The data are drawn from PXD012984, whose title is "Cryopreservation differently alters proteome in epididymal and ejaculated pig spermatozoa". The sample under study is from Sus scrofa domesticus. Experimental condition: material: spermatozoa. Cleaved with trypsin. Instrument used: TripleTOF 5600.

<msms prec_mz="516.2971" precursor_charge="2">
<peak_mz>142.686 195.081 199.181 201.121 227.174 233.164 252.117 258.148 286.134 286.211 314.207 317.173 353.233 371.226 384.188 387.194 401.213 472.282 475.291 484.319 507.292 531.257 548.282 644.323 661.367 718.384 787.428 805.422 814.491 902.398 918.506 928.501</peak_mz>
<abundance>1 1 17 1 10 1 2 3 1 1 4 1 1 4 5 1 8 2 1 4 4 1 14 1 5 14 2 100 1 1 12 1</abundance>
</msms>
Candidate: ILSGIFPER, confident
Calculated mass: 1030.5811 Da; Backbone bonds with an ion: 6 of 8; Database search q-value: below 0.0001; Measured neutral mass: 1030.580 Da; Order not shown by the fragments: P7-R9
Marked peaks: 199.181 is a2; 227.174 is b2; 286.211 is a3; 314.207 is b3; 371.226 is b4; 384.188 is y3-NH3; 401.213 is y3; 484.319 is b5; 507.292 is p-H2O^2; 531.257 is y4-NH3; 548.282 is y4; 661.367 is y5; 718.384 is y6; 805.422 is y7; 918.506 is y8